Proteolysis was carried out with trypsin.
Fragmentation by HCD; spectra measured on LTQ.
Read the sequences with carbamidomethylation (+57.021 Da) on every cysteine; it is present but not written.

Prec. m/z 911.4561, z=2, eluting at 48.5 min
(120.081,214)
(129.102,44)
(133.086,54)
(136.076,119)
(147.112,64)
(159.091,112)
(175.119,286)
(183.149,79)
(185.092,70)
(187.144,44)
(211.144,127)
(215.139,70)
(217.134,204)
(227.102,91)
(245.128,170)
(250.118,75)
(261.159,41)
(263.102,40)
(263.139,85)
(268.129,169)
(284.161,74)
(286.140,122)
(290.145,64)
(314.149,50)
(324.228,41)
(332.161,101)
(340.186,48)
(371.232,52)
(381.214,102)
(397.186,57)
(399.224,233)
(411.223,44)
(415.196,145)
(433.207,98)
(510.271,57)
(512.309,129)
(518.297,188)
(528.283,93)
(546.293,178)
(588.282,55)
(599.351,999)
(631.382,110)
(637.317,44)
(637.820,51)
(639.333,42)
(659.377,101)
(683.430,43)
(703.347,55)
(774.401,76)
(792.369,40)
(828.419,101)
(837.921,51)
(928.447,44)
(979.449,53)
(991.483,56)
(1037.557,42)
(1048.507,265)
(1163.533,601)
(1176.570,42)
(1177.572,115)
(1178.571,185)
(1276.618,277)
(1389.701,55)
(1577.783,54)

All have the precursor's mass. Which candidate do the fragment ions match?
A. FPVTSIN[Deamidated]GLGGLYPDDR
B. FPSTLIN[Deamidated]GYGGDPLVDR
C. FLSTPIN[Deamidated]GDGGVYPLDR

(B)
b and y ion matches: 6 for A, 17 for B and 11 for C.

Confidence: 99%
Annotation:
120.081 F immonium
136.076 Y immonium
175.119 y1
183.149 int. PL-CO
185.092 int. PS
187.144 int. TL-CO
211.144 int. PL
215.139 int. TL
217.134 a2
245.128 b2
268.129 int. PST-H2O
286.140 int. PST
290.145 y2
314.149 b3-H2O
332.161 b3
399.224 int. PSTL
415.196 b4-H2O
433.207 b4
512.309 int. PSTLI
518.297 a5
528.283 b5-H2O
546.293 b5
599.351 y5
631.382 a6
659.377 b6
774.401 b7
828.419 y8
837.921 y16(2+)
991.483 y9
1048.507 y10
1163.533 y11
1276.618 y12
1389.701 y13
1577.783 y15